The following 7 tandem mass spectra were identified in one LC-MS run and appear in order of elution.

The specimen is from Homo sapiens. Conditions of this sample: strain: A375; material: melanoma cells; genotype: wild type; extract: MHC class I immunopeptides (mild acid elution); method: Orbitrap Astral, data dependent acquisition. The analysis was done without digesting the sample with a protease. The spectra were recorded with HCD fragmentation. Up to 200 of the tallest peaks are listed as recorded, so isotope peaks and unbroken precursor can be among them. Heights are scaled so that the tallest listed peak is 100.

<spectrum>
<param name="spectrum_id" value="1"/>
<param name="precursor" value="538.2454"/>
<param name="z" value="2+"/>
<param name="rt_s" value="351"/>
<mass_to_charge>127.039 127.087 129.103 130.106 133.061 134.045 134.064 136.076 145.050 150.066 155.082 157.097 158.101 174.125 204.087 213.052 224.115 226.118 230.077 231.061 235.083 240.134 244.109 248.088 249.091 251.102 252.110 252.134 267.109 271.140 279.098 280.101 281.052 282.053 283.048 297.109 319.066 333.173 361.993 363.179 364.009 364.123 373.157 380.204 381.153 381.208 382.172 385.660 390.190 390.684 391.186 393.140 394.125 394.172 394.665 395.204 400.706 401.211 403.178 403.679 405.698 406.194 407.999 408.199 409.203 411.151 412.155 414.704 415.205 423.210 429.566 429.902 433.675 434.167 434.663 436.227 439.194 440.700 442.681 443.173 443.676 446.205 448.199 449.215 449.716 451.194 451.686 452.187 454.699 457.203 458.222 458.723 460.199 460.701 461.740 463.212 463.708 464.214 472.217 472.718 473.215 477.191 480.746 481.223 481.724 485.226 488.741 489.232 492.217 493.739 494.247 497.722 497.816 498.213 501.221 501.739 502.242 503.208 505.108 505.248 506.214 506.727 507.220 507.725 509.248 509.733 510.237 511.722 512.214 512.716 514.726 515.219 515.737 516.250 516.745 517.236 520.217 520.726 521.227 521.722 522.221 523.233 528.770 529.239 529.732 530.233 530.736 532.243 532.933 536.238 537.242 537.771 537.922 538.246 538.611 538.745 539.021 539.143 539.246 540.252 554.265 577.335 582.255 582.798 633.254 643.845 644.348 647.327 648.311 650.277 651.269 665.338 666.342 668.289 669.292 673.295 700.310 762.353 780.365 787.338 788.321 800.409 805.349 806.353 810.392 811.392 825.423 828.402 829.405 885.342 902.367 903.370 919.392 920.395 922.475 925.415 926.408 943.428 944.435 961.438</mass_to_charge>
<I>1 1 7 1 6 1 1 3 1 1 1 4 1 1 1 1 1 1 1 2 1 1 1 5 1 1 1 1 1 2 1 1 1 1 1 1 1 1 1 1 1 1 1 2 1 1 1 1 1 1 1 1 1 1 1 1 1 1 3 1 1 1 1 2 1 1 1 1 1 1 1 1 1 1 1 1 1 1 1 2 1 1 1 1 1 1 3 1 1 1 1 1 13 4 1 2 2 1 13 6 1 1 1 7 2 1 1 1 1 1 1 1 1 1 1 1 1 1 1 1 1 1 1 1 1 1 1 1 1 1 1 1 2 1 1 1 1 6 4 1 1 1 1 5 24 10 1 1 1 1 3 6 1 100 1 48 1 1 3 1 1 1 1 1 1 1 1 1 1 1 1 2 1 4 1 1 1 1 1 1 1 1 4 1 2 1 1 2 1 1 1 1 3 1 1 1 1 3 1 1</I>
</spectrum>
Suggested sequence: GVNHEKYDN
Posterior probability: 99%
Modifications: none; Theoretical neutral mass: 1074.4730 Da; Error: +3.0 ppm; Bond coverage: 7 of 8; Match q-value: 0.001; Source protein: Glyceraldehyde-3-phosphate dehydrogenase (GAPDH, P04406); Protein's organism: Homo sapiens; Order not shown by the fragments: E5-K6
Peak assignments: 129.103 a2; 130.106 a2 isotope; 133.061 y1; 134.064 y1 isotope; 136.076 imm. Y; 157.097 b2; 158.101 b2 isotope; 224.115 int NH-CO; 230.077 y2-H2O; 231.061 y2-NH3; 248.088 y2; 249.091 y2 isotope; 251.102 int YD-CO; 252.110 int NH; 267.109 int HE; 271.140 b3; 279.098 int YD; 280.101 int YD isotope; 333.173 b6 2+; 380.204 a4; 381.153 int NHE; 381.208 a4 isotope; 390.190 b4-H2O; 393.140 y3-H2O; 394.125 y3-NH3; 394.172 y6-H2O 2+; 394.665 y6-NH3 2+; 395.204 int HEK; 403.178 y6 2+; 403.679 y6 2+ isotope; 405.698 b7-H2O 2+; 406.194 b7-NH3 2+; 408.199 b4; 409.203 b4 isotope; 411.151 y3; 412.155 y3 isotope; 414.704 b7 2+; 415.205 b7 2+ isotope; 451.194 y7-H2O 2+; 451.686 y7-NH3 2+; 452.187 y7-NH3 2+ isotope; 460.199 y7 2+; 460.701 y7 2+ isotope; 463.212 b8-H2O 2+; 463.708 b8-NH3 2+; 472.217 b8 2+; 472.718 b8 2+ isotope; 501.221 y8-NH3 2+; 509.248 int NHEK; 509.733 y8 2+; 510.237 y8 2+ isotope; 520.217 b5-NH3; 529.239 precursor-H2O 2+; 529.732 precursor-NH3 2+; 530.233 precursor-NH3 2+ isotope; 530.736 precursor-NH3 2+ 2nd isotope; 536.238 int EKYD; 538.246 precursor 2+; 538.745 precursor 2+ isotope; 539.246 precursor 2+ 2nd isotope; 647.327 b6-H2O; 648.311 b6-NH3; 650.277 y5-H2O; 651.269 y5-NH3; 665.338 b6; 666.342 b6 isotope; 668.289 y5; 669.292 y5 isotope; 787.338 y6-H2O; 788.321 y6-NH3; 800.409 a7; 805.349 y6; 806.353 y6 isotope; 810.392 b7-H2O; 811.392 b7-H2O isotope; 828.402 b7; 829.405 b7 isotope; 902.367 y7-NH3; 903.370 y7-NH3 isotope; 919.392 y7; 920.395 y7 isotope; 925.415 b8-H2O; 943.428 b8; 944.435 b8 isotope

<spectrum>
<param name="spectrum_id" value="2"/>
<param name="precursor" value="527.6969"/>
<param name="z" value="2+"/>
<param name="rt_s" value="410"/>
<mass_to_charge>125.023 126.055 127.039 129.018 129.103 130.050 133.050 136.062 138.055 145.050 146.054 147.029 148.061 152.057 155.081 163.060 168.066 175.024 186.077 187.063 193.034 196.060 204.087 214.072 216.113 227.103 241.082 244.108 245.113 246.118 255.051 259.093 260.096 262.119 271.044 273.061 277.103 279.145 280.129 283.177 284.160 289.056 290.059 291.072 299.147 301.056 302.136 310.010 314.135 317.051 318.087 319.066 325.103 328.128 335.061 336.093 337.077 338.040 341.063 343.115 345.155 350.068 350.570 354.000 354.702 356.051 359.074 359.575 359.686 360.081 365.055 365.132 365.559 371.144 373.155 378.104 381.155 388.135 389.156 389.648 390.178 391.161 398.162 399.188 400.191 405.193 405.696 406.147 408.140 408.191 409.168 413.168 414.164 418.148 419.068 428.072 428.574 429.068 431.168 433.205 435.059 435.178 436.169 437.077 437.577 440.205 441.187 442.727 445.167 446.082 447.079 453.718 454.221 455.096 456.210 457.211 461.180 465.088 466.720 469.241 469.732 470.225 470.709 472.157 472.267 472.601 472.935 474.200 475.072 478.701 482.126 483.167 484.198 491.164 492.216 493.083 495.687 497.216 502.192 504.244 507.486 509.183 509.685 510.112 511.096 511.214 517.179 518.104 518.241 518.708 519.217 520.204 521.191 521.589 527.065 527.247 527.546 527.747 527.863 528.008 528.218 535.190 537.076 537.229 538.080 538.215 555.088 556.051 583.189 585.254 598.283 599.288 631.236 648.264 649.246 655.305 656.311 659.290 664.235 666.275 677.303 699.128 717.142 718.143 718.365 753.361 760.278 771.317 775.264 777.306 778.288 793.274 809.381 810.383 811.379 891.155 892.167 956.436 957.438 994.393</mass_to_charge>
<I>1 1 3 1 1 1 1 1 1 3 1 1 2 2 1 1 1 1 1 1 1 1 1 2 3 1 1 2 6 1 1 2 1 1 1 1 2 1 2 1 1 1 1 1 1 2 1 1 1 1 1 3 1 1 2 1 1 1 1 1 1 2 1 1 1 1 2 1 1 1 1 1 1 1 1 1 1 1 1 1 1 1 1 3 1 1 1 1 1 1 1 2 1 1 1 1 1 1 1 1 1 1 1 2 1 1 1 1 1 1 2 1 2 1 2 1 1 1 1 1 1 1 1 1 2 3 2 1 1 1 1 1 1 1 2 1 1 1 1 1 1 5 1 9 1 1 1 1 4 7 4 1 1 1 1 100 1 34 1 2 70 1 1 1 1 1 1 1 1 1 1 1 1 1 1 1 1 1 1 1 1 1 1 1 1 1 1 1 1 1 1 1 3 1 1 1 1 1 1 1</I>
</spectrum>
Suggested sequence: FGGEEEEEE
Posterior probability: 90%
Modifications: none; Theoretical neutral mass: 1053.3775 Da; Error: +1.7 ppm; Bond coverage: 6 of 8; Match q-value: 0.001; Source protein: Cysteine/serine-rich nuclear protein 1 (CSRNP1, Q96S65); Protein's organism: Homo sapiens; Order not shown by the fragments: F1-G3
Peak assignments: 130.050 y1-H2O; 148.061 y1; 244.108 b3-H2O; 259.093 y2-H2O; 260.096 y2-H2O isotope; 262.119 b3; 277.103 y2; 388.135 y3-H2O; 391.161 b4; 406.147 y3; 502.192 b5-H2O; 517.179 y4-H2O; 520.204 b5; 535.190 y4; 631.236 b6-H2O; 649.246 b6; 664.235 y5; 760.278 b7-H2O; 775.264 y6-H2O; 778.288 b7; 793.274 y6

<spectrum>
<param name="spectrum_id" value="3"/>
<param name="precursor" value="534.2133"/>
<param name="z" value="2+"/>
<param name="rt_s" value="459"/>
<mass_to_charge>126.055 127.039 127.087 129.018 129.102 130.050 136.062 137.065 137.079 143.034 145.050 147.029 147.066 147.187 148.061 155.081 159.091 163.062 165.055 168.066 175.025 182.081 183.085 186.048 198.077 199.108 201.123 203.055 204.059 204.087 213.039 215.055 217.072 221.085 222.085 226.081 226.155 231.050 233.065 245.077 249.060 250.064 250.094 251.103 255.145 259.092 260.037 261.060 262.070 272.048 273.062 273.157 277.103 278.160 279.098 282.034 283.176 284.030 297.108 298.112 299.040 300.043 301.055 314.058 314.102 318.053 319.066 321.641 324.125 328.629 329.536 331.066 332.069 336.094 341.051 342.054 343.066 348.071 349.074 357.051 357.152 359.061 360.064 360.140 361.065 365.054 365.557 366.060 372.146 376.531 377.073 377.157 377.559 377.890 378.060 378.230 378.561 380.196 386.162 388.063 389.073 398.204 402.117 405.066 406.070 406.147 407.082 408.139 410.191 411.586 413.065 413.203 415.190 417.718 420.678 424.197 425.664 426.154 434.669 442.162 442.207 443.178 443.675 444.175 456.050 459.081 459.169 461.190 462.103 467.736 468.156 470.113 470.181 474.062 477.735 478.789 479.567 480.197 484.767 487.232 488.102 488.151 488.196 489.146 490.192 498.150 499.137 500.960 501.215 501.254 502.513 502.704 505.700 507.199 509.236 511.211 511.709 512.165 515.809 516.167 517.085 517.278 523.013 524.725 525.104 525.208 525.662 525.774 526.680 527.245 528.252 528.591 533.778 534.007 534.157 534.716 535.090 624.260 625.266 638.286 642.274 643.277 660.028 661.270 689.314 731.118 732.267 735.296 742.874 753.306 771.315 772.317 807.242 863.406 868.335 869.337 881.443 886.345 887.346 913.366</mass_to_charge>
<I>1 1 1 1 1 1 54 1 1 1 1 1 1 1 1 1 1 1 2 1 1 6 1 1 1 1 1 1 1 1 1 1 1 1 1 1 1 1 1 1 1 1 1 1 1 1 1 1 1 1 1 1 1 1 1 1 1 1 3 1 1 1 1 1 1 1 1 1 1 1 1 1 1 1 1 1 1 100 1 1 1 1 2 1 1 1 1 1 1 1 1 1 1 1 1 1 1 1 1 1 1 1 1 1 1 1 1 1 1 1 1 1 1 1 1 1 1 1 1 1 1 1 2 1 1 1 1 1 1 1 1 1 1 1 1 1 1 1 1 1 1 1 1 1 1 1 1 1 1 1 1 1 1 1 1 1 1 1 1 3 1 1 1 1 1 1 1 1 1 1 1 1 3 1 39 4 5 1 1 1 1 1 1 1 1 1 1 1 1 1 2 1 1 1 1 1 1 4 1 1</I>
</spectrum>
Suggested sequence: GPKDEDEDY
Posterior probability: 90%
Modifications: none; Theoretical neutral mass: 1066.4091 Da; Error: +2.8 ppm; Bond coverage: 8 of 8; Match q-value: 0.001; Source protein: Protein SCO1 homolog, mitochondrial (SCO1, O75880); Protein's organism: Homo sapiens; Order not shown by the fragments: none
Peak assignments: 127.087 a2; 155.081 b2; 182.081 y1; 183.085 y1 isotope; 279.098 y2-H2O; 283.176 b3; 297.108 y2; 298.112 y2 isotope; 321.641 b6 2+; 377.157 b7-H2O 2+; 380.196 b4-H2O; 386.162 b7 2+; 398.204 b4; 408.139 y3-H2O; 426.154 y3; 434.669 b8-H2O 2+; 443.675 b8 2+; 444.175 b8 2+ isotope; 505.700 y8 2+; 509.236 b5-H2O; 525.208 precursor-H2O 2+; 527.245 b5; 528.252 b5 isotope; 624.260 b6-H2O; 625.266 b6-H2O isotope; 642.274 b6; 643.277 b6 isotope; 753.306 b7-H2O; 771.315 b7; 772.317 b7 isotope; 868.335 b8-H2O; 869.337 b8-H2O isotope; 886.345 b8; 887.346 b8 isotope

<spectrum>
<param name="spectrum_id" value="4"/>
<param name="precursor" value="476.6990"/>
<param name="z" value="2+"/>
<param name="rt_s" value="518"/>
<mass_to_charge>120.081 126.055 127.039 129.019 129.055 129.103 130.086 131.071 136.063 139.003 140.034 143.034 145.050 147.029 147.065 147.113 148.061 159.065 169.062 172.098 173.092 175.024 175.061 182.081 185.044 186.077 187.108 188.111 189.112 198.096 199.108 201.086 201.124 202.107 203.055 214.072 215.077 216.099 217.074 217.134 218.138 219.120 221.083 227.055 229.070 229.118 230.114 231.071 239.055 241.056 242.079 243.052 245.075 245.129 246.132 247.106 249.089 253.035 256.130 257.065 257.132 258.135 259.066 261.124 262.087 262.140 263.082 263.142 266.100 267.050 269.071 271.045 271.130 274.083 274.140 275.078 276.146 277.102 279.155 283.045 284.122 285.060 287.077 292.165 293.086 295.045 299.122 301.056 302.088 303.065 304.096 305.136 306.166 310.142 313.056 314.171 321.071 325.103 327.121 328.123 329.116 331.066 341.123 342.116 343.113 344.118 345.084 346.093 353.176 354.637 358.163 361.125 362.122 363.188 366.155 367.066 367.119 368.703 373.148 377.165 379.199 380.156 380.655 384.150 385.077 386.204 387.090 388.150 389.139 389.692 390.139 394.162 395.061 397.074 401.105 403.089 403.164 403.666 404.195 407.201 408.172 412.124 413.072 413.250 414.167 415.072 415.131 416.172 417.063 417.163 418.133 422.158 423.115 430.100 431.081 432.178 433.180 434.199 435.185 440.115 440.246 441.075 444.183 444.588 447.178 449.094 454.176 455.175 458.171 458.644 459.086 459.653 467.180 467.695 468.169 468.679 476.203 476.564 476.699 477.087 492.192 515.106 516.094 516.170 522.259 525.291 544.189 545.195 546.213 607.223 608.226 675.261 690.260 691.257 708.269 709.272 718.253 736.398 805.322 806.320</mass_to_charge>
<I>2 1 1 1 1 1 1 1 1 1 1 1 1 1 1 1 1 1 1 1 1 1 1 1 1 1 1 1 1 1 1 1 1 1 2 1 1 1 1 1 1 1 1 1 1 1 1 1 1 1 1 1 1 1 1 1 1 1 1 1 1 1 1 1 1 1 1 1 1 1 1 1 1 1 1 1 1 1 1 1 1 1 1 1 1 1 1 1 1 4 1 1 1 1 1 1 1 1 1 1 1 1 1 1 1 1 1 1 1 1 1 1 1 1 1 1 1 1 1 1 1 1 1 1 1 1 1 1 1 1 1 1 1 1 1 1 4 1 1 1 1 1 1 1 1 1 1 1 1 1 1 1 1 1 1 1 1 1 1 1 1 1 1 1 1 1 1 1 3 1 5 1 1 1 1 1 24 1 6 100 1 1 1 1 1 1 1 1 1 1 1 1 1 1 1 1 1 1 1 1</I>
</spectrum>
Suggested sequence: FPTDDDDK
Posterior probability: 99%
Modifications: none; Theoretical neutral mass: 951.3822 Da; Error: +1.4 ppm; Bond coverage: 7 of 7; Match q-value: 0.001; Source protein: Trypsin (P00761); Protein's organism: Sus scrofa; Order not shown by the fragments: none
Peak assignments: 120.081 imm. F; 129.103 y1-H2O; 130.086 y1-NH3; 147.113 y1; 217.134 a2; 218.138 a2 isotope; 245.129 b2; 246.132 b2 isotope; 262.140 y2; 263.142 y2 isotope; 354.637 y6 2+; 377.165 y3; 394.162 y7-H2O 2+; 403.164 y7 2+; 403.666 y7 2+ isotope; 467.695 precursor-H2O 2+; 476.699 precursor 2+; 492.192 y4; 544.189 int PTDDD; 545.195 int PTDDD isotope; 607.223 y5; 608.226 y5 isotope; 690.260 y6-H2O; 691.257 b6; 708.269 y6; 709.272 y6 isotope; 805.322 y7; 806.320 y7 isotope

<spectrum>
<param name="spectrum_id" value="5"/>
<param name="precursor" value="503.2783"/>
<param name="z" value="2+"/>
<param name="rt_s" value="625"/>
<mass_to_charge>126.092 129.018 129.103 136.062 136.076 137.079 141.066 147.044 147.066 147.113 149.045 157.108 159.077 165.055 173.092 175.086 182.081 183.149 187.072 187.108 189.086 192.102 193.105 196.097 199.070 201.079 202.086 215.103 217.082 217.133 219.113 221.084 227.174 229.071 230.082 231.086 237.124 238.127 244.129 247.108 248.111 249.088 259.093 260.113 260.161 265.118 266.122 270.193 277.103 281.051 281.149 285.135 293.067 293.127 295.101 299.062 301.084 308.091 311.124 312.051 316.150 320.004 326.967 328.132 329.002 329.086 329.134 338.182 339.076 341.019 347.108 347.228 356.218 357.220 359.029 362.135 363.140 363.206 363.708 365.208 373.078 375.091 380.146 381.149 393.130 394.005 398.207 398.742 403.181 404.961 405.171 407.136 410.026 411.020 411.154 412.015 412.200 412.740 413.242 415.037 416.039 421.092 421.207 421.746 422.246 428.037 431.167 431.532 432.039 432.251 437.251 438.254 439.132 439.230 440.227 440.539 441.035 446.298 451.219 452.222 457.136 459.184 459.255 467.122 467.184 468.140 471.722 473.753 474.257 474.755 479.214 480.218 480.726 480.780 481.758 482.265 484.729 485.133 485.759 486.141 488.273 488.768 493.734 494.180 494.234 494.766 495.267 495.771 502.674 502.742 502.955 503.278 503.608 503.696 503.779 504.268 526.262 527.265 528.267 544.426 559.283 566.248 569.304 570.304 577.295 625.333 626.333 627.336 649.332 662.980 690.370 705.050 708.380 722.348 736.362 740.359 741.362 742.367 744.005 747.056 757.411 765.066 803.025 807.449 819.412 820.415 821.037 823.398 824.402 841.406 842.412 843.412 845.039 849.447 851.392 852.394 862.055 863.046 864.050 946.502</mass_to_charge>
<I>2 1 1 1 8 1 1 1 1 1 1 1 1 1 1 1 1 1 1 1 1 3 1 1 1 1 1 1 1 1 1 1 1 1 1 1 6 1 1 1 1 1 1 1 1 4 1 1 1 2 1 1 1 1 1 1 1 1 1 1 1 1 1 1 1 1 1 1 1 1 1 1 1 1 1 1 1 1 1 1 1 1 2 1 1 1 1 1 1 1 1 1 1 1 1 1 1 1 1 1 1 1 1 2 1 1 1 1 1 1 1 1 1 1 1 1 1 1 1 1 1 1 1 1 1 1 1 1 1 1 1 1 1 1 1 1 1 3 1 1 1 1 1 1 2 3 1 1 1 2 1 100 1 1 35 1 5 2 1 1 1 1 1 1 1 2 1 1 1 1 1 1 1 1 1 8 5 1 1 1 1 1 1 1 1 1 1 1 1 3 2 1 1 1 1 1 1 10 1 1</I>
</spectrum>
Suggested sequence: RISPDRVY
Posterior probability: 99%
Modifications: none; Theoretical neutral mass: 1004.5403 Da; Error: +1.7 ppm; Bond coverage: 6 of 7; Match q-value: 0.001; Source protein: Macrophage migration inhibitory factor (MIF, P14174); Protein's organism: Homo sapiens; Order not shown by the fragments: P4-D5
Peak assignments: 136.076 imm. Y; 137.079 imm. Y isotope; 182.081 y1; 270.193 b2; 281.149 y2; 363.206 b6 2+; 363.708 b6 2+ isotope; 412.740 b7 2+; 413.242 b7 2+ isotope; 437.251 y3; 438.254 y3 isotope; 494.766 precursor-NH3 2+; 495.267 precursor-NH3 2+ isotope; 495.771 precursor-NH3 2+ 2nd isotope; 503.278 precursor 2+; 503.779 precursor 2+ isotope; 569.304 b5; 570.304 b5 isotope; 649.332 y5; 708.380 b6-NH3; 736.362 y6; 807.449 b7-NH3; 849.447 y7
Further peaks fit a co-eluting peptide: YTDVSTRY, 2+, precursor 502.74. Ions: 265.118 b2; 338.182 y2; 380.146 b3; 439.230 y3; 479.214 b4; 526.262 y4; 566.248 b5; 625.333 y5; 740.359 y6; 823.398 b7; 841.406 y7

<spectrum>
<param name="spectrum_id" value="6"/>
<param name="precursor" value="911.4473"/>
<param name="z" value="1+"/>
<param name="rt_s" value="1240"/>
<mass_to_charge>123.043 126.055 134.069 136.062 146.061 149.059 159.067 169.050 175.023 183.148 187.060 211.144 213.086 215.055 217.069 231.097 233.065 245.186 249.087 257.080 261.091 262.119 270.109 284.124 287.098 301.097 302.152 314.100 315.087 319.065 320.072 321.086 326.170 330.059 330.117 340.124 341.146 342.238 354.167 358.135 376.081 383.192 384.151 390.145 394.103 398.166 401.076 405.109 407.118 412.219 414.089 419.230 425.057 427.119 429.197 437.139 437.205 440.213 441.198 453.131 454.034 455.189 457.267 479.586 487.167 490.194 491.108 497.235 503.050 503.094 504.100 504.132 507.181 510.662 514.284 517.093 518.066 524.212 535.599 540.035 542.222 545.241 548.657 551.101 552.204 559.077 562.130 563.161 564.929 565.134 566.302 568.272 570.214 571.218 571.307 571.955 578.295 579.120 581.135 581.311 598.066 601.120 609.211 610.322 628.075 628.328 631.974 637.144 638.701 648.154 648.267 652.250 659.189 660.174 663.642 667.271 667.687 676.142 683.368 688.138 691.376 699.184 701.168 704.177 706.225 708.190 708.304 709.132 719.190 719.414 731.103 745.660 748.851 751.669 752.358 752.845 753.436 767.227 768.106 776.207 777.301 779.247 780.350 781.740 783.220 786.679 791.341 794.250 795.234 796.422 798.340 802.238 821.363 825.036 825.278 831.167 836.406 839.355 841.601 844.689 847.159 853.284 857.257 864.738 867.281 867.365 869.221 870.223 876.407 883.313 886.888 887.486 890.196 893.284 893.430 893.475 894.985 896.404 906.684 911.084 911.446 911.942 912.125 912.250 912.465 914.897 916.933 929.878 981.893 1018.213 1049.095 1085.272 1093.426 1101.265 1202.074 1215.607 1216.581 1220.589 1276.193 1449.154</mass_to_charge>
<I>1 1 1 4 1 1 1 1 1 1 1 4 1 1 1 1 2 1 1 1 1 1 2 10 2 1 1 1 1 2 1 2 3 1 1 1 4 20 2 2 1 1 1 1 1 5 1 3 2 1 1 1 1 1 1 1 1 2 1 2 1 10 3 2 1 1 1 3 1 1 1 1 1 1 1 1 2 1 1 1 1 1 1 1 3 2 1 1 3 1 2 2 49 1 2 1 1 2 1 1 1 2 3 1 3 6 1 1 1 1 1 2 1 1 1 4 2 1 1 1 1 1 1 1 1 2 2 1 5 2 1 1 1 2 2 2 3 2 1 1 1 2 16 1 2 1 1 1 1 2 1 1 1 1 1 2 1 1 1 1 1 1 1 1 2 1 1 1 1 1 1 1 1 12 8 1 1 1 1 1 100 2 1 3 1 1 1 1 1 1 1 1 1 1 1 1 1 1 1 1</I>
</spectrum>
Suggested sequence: DPAGGGDPIL
Posterior probability: 99%
Modifications: none; Theoretical neutral mass: 910.4396 Da; Error: +0.5 ppm; Bond coverage: 9 of 9; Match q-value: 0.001; Source protein: Cytochrome c oxidase subunit 1 (MT-CO1, P00395); Protein's organism: Homo sapiens; Order not shown by the fragments: none
Peak assignments: 183.148 int PI-CO; 211.144 int PI; 213.086 b2; 245.186 y2; 270.109 int GDP; 284.124 b3; 287.098 int GGGD; 326.170 int DPI; 341.146 b4; 342.238 y3; 383.192 int GDPI; 398.166 b5; 455.189 b6; 457.267 y4; 514.284 y5; 542.222 a7; 552.204 b7-H2O; 570.214 b7; 571.218 b7 isotope; 571.307 y6; 610.322 y7-H2O; 628.328 y7; 667.271 b8; 752.358 a9; 780.350 b9; 796.422 y9; 893.430 precursor-H2O; 911.446 precursor

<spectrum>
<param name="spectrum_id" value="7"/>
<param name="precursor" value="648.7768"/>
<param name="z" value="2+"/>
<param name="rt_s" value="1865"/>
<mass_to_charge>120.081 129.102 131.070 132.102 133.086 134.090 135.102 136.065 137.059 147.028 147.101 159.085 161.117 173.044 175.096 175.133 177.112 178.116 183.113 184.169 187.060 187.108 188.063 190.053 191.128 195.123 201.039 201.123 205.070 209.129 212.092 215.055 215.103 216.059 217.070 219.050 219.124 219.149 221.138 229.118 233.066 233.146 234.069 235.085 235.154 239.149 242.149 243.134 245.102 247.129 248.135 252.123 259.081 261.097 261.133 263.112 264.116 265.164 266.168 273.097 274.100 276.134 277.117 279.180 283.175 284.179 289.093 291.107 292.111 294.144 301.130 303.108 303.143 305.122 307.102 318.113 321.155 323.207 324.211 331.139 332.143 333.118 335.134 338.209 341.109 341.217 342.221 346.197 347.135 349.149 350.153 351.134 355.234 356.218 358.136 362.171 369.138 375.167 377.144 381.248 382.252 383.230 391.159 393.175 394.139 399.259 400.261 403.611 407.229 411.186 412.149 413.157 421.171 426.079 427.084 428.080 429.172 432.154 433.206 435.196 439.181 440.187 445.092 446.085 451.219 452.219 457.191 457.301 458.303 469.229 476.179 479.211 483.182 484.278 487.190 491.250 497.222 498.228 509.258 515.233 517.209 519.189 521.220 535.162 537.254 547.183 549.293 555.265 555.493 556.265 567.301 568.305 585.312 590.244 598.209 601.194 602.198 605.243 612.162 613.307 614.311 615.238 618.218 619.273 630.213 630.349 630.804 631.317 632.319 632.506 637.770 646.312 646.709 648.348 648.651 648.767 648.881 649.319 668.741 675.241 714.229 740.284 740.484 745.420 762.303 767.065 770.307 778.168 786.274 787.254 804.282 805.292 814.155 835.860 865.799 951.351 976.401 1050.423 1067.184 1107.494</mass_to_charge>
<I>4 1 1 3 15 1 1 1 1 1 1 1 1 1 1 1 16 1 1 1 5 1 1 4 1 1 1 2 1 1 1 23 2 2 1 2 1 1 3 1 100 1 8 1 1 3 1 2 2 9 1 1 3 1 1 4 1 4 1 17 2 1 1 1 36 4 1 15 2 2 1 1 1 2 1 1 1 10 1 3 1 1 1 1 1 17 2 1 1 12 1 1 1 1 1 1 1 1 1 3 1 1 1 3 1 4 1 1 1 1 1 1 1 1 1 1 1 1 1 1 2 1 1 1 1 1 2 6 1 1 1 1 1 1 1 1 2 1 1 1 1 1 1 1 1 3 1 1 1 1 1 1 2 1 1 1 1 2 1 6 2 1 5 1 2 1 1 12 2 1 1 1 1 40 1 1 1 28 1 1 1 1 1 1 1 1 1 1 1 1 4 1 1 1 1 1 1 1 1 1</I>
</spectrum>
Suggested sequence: (ac)-M(ox)QNDAGEFVDL
Posterior probability: 90%
Modifications: acetylation on the N-terminus and oxidation on M1; Theoretical neutral mass: 1295.5340 Da; Error: +3.9 ppm; Bond coverage: 10 of 10; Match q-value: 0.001; Source protein: Small ribosomal subunit protein eS21 (RPS21, P63220); Protein's organism: Homo sapiens; Order not shown by the fragments: none
Peak assignments: 120.081 imm. F; 132.102 y1; 190.053 b1; 229.118 y2-H2O; 247.129 y2; 248.135 y2 isotope; 318.113 b2; 346.197 y3; 432.154 b3; 483.182 b4-CH4SO; 519.189 a4; 547.183 b4; 601.194 b5-NH3; 602.198 b5-NH3 isotope; 618.218 b5; 675.241 b6; 740.284 b7-CH4SO; 786.274 b7-H2O; 787.254 b7-NH3; 804.282 b7; 805.292 b7 isotope; 951.351 b8; 1050.423 b9; 1107.494 y10